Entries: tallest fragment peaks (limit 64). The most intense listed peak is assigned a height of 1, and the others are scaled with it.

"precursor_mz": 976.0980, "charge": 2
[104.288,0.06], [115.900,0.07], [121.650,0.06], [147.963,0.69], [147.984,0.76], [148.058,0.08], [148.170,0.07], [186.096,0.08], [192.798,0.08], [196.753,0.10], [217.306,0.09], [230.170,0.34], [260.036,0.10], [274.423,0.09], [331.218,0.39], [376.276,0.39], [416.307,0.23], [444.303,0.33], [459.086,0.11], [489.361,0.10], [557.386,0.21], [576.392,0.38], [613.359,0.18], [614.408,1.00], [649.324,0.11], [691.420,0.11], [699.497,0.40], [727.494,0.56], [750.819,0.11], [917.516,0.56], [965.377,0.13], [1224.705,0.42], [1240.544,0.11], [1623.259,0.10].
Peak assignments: 376.276 y1, 489.361 y2, 576.392 y3, 691.420 y4, 917.516 y6, 1224.705 y9, 331.218 b1, 444.303 b2, 557.386 b3, 614.408 b4, 727.494 b5, 416.307 a2, 699.497 a5, 649.324 internal PPLPED, 230.170 whole tag
Sequences that fit: {"[TMT6plex]-TILGLPPLPEDSIK[TMT6plex]": 0.99}
Formula: C85[13C]8H157N17[15N]2O25
Monoisotopic mass: 1950.1807 Da
Precursor error: +0.4 ppm
Intensity explained: 64%
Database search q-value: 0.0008
Neutral mass: 1950.181 Da

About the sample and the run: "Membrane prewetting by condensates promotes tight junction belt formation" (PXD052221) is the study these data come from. The analysed material came from Canis lupus familiaris. Time-resolved APEX2 proximity proteomics of ZO-1 in MDCK-II cells after a calcium switch, to follow how tight junction composition changes during belt assembly. Samples are compared with the calcium-depleted state (time zero) using TMT10plex labelling. Experimental condition: strain: MDCK-II. Proteolytic enzyme: trypsin. Analysis was carried out on Orbitrap Fusion Lumos.